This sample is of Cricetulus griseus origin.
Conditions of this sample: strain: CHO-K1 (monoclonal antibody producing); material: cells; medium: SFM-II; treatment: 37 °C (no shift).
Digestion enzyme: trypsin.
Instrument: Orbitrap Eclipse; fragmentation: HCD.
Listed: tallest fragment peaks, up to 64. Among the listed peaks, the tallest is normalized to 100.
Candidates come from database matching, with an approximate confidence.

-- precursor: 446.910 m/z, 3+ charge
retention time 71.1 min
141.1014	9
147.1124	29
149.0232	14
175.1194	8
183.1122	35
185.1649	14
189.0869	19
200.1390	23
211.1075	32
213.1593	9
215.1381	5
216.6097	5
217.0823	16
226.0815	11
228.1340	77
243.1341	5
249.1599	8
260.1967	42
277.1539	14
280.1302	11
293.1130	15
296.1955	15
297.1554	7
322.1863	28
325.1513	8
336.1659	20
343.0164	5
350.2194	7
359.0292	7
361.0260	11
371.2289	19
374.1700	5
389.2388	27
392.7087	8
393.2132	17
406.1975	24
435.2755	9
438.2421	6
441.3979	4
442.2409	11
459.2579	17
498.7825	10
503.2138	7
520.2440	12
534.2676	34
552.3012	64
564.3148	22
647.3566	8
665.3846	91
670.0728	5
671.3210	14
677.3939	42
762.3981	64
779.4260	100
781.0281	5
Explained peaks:
175.12  y1 +R
322.19  y2 +F
534.27  y4 +PD
671.32  y5 +H
336.17  y5^2
392.71  y6^2 +I
442.24  y7^2 +V
498.78  y8^2 +I
226.08  b2-H2O
325.15  b3-H2O
Candidates, best first: {"ENVIVIHPDFR": "fairly high"}
Modified residues: none
Elemental formula: C61H95N17O17
Calculated mass: 1337.7092 Da
Explained intensity: 14%
Bonds covered: 7 of 10
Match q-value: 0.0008
Order not shown by the fragments: E1-V3, P8-D9